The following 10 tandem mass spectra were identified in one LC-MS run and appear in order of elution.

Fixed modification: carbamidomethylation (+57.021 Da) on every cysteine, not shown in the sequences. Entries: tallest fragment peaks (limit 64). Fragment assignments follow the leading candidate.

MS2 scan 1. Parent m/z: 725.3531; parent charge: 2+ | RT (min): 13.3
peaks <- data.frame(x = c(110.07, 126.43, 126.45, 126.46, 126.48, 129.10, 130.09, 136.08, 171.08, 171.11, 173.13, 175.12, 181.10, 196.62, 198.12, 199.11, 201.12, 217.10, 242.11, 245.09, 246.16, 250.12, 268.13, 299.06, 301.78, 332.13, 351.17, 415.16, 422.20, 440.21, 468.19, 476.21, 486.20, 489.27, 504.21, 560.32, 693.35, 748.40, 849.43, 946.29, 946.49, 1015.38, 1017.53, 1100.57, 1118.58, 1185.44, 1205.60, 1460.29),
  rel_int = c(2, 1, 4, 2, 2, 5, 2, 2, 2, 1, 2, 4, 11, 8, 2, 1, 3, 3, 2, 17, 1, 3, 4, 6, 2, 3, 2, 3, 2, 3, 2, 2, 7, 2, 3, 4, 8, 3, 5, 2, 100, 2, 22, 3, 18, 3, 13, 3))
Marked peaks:
m/z 171.11: int. PT-CO
m/z 175.12: y1
m/z 181.10: b2-CH4SO
m/z 199.11: int. PT
m/z 217.10: a2
m/z 245.09: b2
m/z 246.16: y2
m/z 268.13: b3-CH4SO
m/z 332.13: b3
m/z 415.16: b4-H2O
m/z 440.21: b5-CH4SO
m/z 476.21: a5
m/z 486.20: b5-H2O
m/z 489.27: y5
m/z 504.21: b5
m/z 560.32: y6
m/z 693.35: precursor-CH4SO²⁺
m/z 748.40: y8
m/z 849.43: y9
m/z 946.49: y10
m/z 1017.53: y11
m/z 1100.57: y12-H2O
m/z 1118.58: y12
m/z 1205.60: y13
Sequence: M[Oxidation]PSTAPTSTAATAAR
Assignment confidence: 99%
Other candidates: none close
Chemical formula: C58H100N18O23S | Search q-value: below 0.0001 | Protein match: Conserved oligomeric Golgi complex subunit 4 (SMACR_04568, A0A8S9A2I1)

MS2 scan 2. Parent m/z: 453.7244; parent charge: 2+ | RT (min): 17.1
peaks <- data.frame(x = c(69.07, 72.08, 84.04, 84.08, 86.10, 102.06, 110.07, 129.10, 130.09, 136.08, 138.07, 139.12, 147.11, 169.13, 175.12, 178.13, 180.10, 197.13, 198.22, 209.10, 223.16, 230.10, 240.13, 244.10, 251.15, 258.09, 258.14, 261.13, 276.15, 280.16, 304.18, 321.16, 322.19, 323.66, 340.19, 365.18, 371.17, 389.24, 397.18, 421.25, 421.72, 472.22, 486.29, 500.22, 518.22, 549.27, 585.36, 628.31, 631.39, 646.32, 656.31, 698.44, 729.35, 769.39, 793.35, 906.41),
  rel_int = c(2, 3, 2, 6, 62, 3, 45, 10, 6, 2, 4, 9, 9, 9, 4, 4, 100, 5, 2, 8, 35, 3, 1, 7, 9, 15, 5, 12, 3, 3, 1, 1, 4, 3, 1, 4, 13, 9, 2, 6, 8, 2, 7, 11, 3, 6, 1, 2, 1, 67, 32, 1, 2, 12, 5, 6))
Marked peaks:
m/z 84.04: imm. E-H2O
m/z 84.08: imm. K-NH3
m/z 86.10: imm. L/I
m/z 102.06: imm. E
m/z 129.10: y1-H2O
m/z 130.09: y1-NH3
m/z 147.11: y1
m/z 197.13: b2-CH4SO
m/z 258.14: y2-H2O
m/z 261.13: b2
m/z 276.15: y2
m/z 323.66: y5²⁺
m/z 365.18: y6-CH4SO²⁺
m/z 371.17: int. PCL
m/z 389.24: y3
m/z 397.18: y6²⁺
m/z 421.72: precursor-CH4SO²⁺
m/z 500.22: int. PCLE
m/z 549.27: y4
m/z 628.31: y5-H2O
m/z 646.32: y5
m/z 729.35: y6-CH4SO
m/z 793.35: y6
Sequence: IM[Oxidation]PCLEK
Assignment confidence: 99%
Other candidates: none close
Chemical formula: C38H67N9O12S2 | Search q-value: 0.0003 | Protein match: Protein phosphatase PP2A regulatory subunit A (SMACR_01919, A0A8S8ZHQ9)
Probable second peptide in the scan: HAIVPLEK, 2+, precursor 453.77. Ions: b2 209.10, b3 322.19, b4 421.25, y4 486.29, y5 585.36, b6 631.39

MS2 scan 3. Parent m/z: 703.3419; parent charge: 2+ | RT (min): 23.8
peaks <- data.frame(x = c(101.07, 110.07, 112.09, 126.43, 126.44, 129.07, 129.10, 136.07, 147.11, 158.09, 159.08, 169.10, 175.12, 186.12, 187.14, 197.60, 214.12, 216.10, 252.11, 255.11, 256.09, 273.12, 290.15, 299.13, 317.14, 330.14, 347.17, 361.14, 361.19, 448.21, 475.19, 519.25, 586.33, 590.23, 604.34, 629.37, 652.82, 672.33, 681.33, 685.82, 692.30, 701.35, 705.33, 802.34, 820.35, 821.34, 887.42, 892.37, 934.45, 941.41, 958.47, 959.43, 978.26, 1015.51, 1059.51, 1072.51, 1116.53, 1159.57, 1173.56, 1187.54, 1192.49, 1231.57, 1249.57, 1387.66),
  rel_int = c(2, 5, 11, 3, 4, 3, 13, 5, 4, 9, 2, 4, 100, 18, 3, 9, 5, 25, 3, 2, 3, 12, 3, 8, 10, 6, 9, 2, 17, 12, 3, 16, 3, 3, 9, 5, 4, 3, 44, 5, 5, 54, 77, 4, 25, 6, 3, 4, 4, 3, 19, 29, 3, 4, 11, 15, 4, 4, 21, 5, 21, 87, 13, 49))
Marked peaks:
m/z 112.09: imm. R-NH3
m/z 158.09: y1-NH3
m/z 159.08: int. TG
m/z 175.12: y1
m/z 216.10: b2
m/z 273.12: y2-NH3
m/z 290.15: y2
m/z 299.13: b3-H2O
m/z 317.14: b3
m/z 330.14: y3-NH3
m/z 347.17: y3
m/z 448.21: y4
m/z 519.25: y5
m/z 586.33: b5
m/z 652.82: y11²⁺
m/z 701.35: b6
m/z 705.33: y6
m/z 802.34: y7-H2O
m/z 820.35: y7
m/z 887.42: b7
m/z 958.47: b8
m/z 959.43: y8-NH3
m/z 1059.51: b9
m/z 1072.51: y9-NH3
m/z 1116.53: b10
m/z 1173.56: y10-NH3
m/z 1231.57: b11
Sequence: TNTIRDWATGDR
Assignment confidence: 99%
Other candidates: none close
Chemical formula: C58H92N20O21 | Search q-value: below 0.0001 | Protein match: Uncharacterized protein (SMACR_03236, A0A8S9A1E8)

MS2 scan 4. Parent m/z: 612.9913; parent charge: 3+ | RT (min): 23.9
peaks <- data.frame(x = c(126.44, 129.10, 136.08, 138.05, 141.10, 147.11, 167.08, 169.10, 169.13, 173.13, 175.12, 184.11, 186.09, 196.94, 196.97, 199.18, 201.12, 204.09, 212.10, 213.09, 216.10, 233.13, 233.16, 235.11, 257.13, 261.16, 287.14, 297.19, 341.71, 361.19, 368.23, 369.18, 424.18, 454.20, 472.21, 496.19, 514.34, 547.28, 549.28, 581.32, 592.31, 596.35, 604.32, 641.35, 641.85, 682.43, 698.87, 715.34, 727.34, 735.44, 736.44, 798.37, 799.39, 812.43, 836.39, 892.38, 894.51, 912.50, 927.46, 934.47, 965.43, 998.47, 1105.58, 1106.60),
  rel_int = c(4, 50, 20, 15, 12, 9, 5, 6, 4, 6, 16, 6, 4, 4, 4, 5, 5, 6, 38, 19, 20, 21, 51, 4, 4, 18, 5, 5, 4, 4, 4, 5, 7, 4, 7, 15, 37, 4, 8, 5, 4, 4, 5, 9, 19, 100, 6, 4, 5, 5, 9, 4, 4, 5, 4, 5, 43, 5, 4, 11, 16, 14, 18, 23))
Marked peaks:
m/z 129.10: y1-H2O
m/z 147.11: y1
m/z 201.12: y2-NH3
m/z 233.16: a2
m/z 257.13: int. QAG
m/z 261.16: b2
m/z 287.14: int. SQA
m/z 297.19: int. PAK
m/z 341.71: y7²⁺
m/z 424.18: int. PNPD
m/z 514.34: y5
m/z 547.28: b5
m/z 604.32: b6
m/z 682.43: y7
m/z 715.34: b7-NH3
m/z 894.51: y9
m/z 1105.58: y11
Sequence: FLSQAGQPNPDPAPAKAK
Assignment confidence: 90%
Other candidates: none close
Chemical formula: C82H129N23O25 | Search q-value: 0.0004 | Protein match: protein disulfide-isomerase (SMACR_01494, A0A8S8ZG83)

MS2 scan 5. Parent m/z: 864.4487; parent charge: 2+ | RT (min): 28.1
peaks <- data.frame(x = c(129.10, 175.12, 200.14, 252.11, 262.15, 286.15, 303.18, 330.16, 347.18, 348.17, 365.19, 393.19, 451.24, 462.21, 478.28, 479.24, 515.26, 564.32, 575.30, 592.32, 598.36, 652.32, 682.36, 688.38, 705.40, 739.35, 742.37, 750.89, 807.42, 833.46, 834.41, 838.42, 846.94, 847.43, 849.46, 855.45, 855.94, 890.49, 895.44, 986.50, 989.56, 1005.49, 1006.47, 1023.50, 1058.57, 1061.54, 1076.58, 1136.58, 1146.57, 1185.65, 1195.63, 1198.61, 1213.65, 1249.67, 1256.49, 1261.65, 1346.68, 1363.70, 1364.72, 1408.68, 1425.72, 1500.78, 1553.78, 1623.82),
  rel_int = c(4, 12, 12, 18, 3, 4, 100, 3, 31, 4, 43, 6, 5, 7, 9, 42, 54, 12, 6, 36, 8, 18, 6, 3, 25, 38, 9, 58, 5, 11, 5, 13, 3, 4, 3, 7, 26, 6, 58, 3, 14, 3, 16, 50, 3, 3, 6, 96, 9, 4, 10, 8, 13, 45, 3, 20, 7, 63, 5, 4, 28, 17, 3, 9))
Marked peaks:
m/z 175.12: y1
m/z 200.14: a2
m/z 252.11: int. HN
m/z 286.15: y2-NH3
m/z 303.18: y2
m/z 347.18: b3-H2O
m/z 348.17: b3-NH3
m/z 365.19: b3
m/z 451.24: a4
m/z 462.21: b4-NH3
m/z 478.28: int. IHNI
m/z 479.24: b4
m/z 515.26: y4
m/z 564.32: a5
m/z 575.30: b5-NH3
m/z 592.32: b5
m/z 652.32: y5
m/z 682.36: y12²⁺
m/z 688.38: b6-NH3
m/z 705.40: b6
m/z 739.35: y6
m/z 742.37: y13-NH3²⁺
m/z 750.89: y13²⁺
m/z 807.42: y14²⁺
m/z 833.46: b7
m/z 838.42: y7
m/z 855.45: precursor-H2O²⁺
m/z 855.94: precursor-NH3²⁺
m/z 890.49: b8
m/z 895.44: y8
m/z 989.56: b9
m/z 1005.49: y9-H2O
m/z 1006.47: y9-NH3
m/z 1023.50: y9
m/z 1058.57: b10-H2O
m/z 1076.58: b10
m/z 1136.58: y10
m/z 1185.65: a11
m/z 1195.63: b11-H2O
m/z 1213.65: b11
m/z 1249.67: y11
m/z 1346.68: y12-NH3
m/z 1363.70: y12
m/z 1425.72: b13
m/z 1500.78: y13
m/z 1553.78: b14
Sequence: NIHNILQGVSHPDQR
Assignment confidence: 99%
Other candidates: none close
Chemical formula: C73H118N26O23 | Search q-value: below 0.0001 | Protein match: Glycosyl transferase family 1 domain-containing protein (SMACR_05699, A0A8S8ZNX9)

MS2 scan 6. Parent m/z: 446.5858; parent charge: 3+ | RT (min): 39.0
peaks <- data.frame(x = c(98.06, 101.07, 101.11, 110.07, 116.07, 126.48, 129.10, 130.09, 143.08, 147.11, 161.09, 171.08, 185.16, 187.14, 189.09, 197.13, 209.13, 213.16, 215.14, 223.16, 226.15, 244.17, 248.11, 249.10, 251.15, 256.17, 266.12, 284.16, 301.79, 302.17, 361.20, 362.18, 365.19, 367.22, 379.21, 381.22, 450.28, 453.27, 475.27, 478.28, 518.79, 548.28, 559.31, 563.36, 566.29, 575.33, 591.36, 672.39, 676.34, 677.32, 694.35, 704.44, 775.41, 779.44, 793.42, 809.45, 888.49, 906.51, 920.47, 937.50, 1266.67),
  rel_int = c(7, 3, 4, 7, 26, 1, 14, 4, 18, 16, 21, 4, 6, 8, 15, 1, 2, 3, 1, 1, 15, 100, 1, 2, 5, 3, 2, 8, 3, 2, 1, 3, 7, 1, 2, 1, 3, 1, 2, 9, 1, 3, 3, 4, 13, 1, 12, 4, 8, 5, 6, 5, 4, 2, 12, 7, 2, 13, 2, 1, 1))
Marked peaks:
m/z 101.07: imm. Q
m/z 101.11: imm. K
m/z 110.07: imm. H
m/z 129.10: y1-H2O
m/z 130.09: y1-NH3
m/z 147.11: y1
m/z 161.09: a2
m/z 171.08: b2-H2O
m/z 185.16: int. IV-CO
m/z 187.14: int. TI-CO
m/z 189.09: b2
m/z 197.13: int. TI-H2O
m/z 213.16: int. IV
m/z 215.14: int. TI
m/z 223.16: int. HL-CO
m/z 226.15: y2-H2O
m/z 244.17: y2
m/z 251.15: int. HL
m/z 266.12: int. QH
m/z 284.16: b3-H2O
m/z 302.17: b3
m/z 365.19: int. VQH
m/z 381.22: b7-H2O²⁺
m/z 478.28: int. IVQH
m/z 518.79: y9²⁺
m/z 559.31: y5
m/z 575.33: y10²⁺
m/z 672.39: y6
m/z 779.44: b7
m/z 809.45: y7
m/z 920.47: y8-NH3
m/z 937.50: y8
Sequence: STIVQHLLSDPK
Assignment confidence: 99%
Other candidates: none close
Chemical formula: C59H100N16O19 | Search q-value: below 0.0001 | Protein match: U-box domain-containing protein (SMACR_04077, A0A8S8ZK50)

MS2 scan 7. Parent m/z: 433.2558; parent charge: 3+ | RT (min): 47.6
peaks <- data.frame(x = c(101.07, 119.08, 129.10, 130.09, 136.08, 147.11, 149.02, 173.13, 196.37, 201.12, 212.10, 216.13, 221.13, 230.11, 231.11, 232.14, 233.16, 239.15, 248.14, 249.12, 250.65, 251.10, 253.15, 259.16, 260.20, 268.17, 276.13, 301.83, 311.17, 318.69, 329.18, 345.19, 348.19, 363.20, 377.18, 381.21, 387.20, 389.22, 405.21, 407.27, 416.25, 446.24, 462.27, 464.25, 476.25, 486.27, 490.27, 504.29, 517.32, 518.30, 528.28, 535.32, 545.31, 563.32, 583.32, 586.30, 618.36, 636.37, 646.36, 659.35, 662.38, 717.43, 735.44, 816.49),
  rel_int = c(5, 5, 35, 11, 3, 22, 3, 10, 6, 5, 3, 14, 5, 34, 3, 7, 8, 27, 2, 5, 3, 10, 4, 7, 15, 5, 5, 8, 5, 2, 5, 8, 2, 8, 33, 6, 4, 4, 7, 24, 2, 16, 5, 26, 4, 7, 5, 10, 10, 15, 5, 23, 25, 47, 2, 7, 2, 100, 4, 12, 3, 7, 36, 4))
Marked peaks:
m/z 101.07: imm. Q
m/z 129.10: y1-H2O
m/z 130.09: y1-NH3
m/z 147.11: y1
m/z 173.13: int. TV-CO
m/z 201.12: int. TV
m/z 212.10: int. TQ-H2O
m/z 216.13: b2
m/z 221.13: int. FT-CO
m/z 230.11: int. TQ
m/z 231.11: int. FT-H2O
m/z 248.14: int. QF-CO
m/z 249.12: int. FT
m/z 260.20: y2
m/z 268.17: y4²⁺
m/z 276.13: int. QF
m/z 311.17: int. VTQ-H2O
m/z 318.69: y5²⁺
m/z 329.18: int. VTQ
m/z 345.19: b3-H2O
m/z 348.19: int. FTV
m/z 363.20: b3
m/z 377.18: int. TQF
m/z 389.22: int. QFI
m/z 407.27: y3
m/z 446.24: b4-H2O
m/z 464.25: b4
m/z 476.25: int. VTQF
m/z 490.27: int. TQFI
m/z 517.32: y4-H2O
m/z 518.30: y4-NH3
m/z 535.32: y4
m/z 545.31: b5-H2O
m/z 563.32: b5
m/z 618.36: y5-H2O
m/z 636.37: y5
m/z 717.43: y6-H2O
m/z 735.44: y6
m/z 816.49: y7-H2O
Sequence: SKFTVVTQFIK
Assignment confidence: 99%
Other candidates: none close
Chemical formula: C62H100N14O16 | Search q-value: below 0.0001 | Protein match: Glucanase (SMACR_03724, A0A8S8ZGG9)

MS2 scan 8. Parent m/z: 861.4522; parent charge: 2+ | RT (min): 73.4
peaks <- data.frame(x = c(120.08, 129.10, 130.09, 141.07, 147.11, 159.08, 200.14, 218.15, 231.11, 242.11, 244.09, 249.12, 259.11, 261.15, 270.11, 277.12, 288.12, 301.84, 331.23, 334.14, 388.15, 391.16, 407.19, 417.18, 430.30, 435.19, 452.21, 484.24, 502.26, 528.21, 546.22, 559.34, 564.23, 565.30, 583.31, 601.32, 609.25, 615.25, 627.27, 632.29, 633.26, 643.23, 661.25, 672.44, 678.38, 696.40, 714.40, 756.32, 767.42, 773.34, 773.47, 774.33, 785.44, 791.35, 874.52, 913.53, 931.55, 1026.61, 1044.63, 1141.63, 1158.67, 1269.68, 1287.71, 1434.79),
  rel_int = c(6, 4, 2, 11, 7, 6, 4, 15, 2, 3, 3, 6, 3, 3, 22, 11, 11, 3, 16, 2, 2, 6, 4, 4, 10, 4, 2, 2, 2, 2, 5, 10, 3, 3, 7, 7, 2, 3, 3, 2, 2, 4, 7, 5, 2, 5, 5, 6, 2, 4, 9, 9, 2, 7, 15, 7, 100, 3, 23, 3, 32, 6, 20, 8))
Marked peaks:
m/z 129.10: y1-H2O
m/z 130.09: y1-NH3
m/z 141.07: b2-H2O
m/z 147.11: y1
m/z 159.08: b2
m/z 200.14: y2-H2O
m/z 218.15: y2
m/z 244.09: int. EN
m/z 249.12: int. EF-CO
m/z 259.11: int. EF-H2O
m/z 270.11: b3-H2O
m/z 277.12: int. EF
m/z 288.12: b3
m/z 331.23: y3
m/z 391.16: int. FEN
m/z 407.19: a4
m/z 417.18: b4-H2O
m/z 430.30: y4
m/z 435.19: b4
m/z 546.22: b5-H2O
m/z 559.34: y5
m/z 564.23: b5
m/z 661.25: b6-NH3
m/z 773.34: b7-H2O
m/z 773.47: y7
m/z 774.33: b7-NH3
m/z 791.35: b7
m/z 874.52: y8
m/z 913.53: y9-H2O
m/z 931.55: y9
m/z 1026.61: y10-H2O
m/z 1044.63: y10
m/z 1158.67: y11
m/z 1287.71: y12
m/z 1434.79: y13
Sequence: GTEFENLGTTIEVIAK
Assignment confidence: 99%
Other candidates: none close
Chemical formula: C76H124N18O27 | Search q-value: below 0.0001 | Protein match: carbonic anhydrase (cas4, D3UBZ4)

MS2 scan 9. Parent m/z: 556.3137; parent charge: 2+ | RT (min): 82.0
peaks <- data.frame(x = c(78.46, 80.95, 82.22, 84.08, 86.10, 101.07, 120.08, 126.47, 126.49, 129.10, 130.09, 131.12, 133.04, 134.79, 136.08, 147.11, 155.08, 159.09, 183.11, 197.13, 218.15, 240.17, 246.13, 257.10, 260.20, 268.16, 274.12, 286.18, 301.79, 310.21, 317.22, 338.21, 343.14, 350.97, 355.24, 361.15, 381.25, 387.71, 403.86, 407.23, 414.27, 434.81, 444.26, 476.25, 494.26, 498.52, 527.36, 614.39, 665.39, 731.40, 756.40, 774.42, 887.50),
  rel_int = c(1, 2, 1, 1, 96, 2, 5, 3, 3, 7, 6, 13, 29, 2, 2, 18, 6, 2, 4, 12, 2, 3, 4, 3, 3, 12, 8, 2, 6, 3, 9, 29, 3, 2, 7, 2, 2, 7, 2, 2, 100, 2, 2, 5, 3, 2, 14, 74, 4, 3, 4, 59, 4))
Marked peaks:
m/z 84.08: imm. K-NH3
m/z 86.10: imm. L/I
m/z 101.07: imm. Q
m/z 129.10: y1-H2O
m/z 130.09: y1-NH3
m/z 133.04: imm. C(cam)
m/z 147.11: y1
m/z 155.08: int. PG
m/z 197.13: a2
m/z 246.13: int. LC-CO
m/z 260.20: y2
m/z 268.16: int. LPG
m/z 274.12: int. LC
m/z 310.21: a3
m/z 317.22: y3
m/z 338.21: b3
m/z 343.14: int. LCS-H2O
m/z 361.15: int. LCS
m/z 387.71: y7²⁺
m/z 414.27: y4
m/z 527.36: y5
m/z 614.39: y6
m/z 756.40: y7-H2O
m/z 774.42: y7
m/z 887.50: y8
Sequence: [Gln->pyro-Glu]-QILCSLPGIK
Assignment confidence: 99%
Other candidates: none close
Chemical formula: C50H86N12O14S | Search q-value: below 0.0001 | Protein match: Importin N-terminal domain-containing protein (SMACR_03497, A0A8S8ZF36)

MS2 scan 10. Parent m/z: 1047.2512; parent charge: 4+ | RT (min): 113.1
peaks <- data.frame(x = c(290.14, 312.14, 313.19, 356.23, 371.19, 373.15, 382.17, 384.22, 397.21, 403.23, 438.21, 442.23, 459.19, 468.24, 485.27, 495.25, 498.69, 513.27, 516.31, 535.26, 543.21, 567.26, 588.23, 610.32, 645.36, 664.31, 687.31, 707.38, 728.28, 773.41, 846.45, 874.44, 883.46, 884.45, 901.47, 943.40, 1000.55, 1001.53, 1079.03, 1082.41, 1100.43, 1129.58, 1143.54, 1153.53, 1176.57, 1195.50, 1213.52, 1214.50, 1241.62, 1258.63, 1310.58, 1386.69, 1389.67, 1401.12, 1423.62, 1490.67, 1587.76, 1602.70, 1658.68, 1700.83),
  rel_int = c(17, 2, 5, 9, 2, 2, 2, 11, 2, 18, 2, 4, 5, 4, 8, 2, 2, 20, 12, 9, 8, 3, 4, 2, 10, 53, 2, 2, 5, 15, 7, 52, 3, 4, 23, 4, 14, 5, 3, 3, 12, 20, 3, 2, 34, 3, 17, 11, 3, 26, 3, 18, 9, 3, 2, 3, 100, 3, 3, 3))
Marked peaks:
m/z 313.19: int. AAGL
m/z 356.23: a5
m/z 371.19: int. QEL
m/z 373.15: int. GWE
m/z 384.22: b5
m/z 397.21: int. GLEP
m/z 403.23: y3
m/z 438.21: int. PPGW
m/z 442.23: y7-H2O²⁺
m/z 459.19: int. PTME
m/z 485.27: a6
m/z 495.25: b6-H2O
m/z 513.27: b6
m/z 516.31: y4
m/z 535.26: int. PPPGW
m/z 543.21: int. PGDTGD
m/z 588.23: int. PTMEE
m/z 610.32: b7
m/z 645.36: y5
m/z 664.31: int. PPPGWE
m/z 707.38: b8
m/z 773.41: y6
m/z 883.46: y7-H2O
m/z 884.45: y7-NH3
m/z 901.47: y7
m/z 1000.55: y8
m/z 1129.58: y9
m/z 1176.57: b12
m/z 1241.62: y10-NH3
m/z 1258.63: y10
m/z 1386.69: b14
m/z 1389.67: y11
m/z 1587.76: y13
m/z 1700.83: y14
Sequence: AAAGLEPPPGWEPLPGDTGDGQGWELPTMEEVQQELIDR
Assignment confidence: 90%
Other candidates: none close
Chemical formula: C184H277N47O63S | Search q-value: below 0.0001 | Protein match: Pre-mRNA-splicing factor ISY1 (SMACR_01343, A0A8S8ZYF9)

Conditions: Species of origin: Sordaria macrospora. Sample conditions: strain: R19027 (wild type); genotype: wild type; genome: PRJNA391581; material: mycelium; time: 7 days; medium: BMM liquid medium; method: trypsin digestion, pH 8. Proteins were proteolysed with trypsin.